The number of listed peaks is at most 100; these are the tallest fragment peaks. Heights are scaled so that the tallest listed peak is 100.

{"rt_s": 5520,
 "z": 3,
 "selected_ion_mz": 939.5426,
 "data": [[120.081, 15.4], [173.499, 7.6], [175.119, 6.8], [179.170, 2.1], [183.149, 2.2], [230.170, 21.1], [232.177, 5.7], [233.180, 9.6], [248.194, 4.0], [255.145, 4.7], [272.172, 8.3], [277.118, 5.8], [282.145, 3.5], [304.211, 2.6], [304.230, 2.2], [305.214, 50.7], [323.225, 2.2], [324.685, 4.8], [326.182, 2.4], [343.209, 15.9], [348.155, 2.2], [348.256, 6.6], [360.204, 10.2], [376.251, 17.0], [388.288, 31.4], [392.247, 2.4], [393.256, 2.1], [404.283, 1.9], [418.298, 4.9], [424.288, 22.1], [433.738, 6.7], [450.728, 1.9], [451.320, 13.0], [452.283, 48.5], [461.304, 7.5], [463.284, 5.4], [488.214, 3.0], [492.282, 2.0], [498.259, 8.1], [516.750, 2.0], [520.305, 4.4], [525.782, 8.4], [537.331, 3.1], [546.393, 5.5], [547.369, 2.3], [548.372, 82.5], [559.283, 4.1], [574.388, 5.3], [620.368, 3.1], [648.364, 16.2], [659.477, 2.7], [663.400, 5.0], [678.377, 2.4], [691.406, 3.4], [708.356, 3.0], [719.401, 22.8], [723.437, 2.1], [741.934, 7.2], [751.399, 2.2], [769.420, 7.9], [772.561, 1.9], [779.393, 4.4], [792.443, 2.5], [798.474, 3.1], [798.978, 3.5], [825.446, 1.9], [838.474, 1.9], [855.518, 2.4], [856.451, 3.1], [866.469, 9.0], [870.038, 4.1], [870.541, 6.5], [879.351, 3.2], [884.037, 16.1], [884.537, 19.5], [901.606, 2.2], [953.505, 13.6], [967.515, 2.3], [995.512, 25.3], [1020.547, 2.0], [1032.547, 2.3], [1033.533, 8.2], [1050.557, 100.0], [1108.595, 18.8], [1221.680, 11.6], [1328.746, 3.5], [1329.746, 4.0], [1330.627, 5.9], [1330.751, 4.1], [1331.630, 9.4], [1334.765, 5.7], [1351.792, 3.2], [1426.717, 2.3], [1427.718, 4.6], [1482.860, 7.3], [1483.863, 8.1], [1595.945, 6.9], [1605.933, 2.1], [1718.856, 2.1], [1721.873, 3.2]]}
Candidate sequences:
- [TMTpro]-ASGQAFELILK[TMTpro]PPSPISEAPR (99%)
Modifications: a TMTpro tag on the N-terminus and a TMTpro tag on K11; Elemental formula: C116[13C]14H212N28[15N]4O36; Monoisotopic mass: 2815.6093 Da; Intensity explained: 56%; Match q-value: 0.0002; Protein's organism: Rattus norvegicus; Stretches of unproven order: P15-I16, S17-E18
Assignments: 1050.557 [y10]; 305.214 [cleaved tag]; 995.512 [b7]; 719.401 [b5]; 884.537 [b11(2+) M+1]; 1108.595 [b8]; 376.251 [b1]; 648.364 [b4]; 884.037 [b11(2+)]; 343.209 [y3]; 120.081 [Imm-F]; 953.505 [y9]; 1221.680 [b9]; 866.469 [b6]; 525.782 [y10(2+)]; 272.172 [y2]; 1033.533 [y10-NH3]; 1483.863 [y11 M+1]; 498.259 [int(PISEA)]; 769.420 [y7]; 1482.860 [y11]; 741.934 [y11(2+)]; 1595.945 [y12]; 175.119 [y1]; 348.256 [a1]; 277.118 [int(FE)]; 1334.765 [b10]; 546.393 [int(LK[TMTpro])]; 463.284 [b2]; 255.145 [y2-NH3]; 520.305 [b3]; 559.283 [y5]; 282.145 [int(PPS)]; 798.978 [y12(2+) M+1]; 691.406 [a5]; 620.368 [a4]; 856.451 [y8]; 798.474 [y12(2+)]; 659.477 [int(ILK[TMTpro])]; 326.182 [y3-NH3]; 967.515 [a7]; 1032.547 [y10-H2O]; 348.155 [int(AFE)]; 492.282 [int(PPSPI)]; 772.561 [int(LILK[TMTpro])]; 838.474 [a6]

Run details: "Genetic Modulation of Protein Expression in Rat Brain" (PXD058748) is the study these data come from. The origin of the sample is Rattus norvegicus. Recorded for this sample: material: whole brain. Digested with trypsin. MS instrument: Orbitrap Fusion | fragmentation: HCD.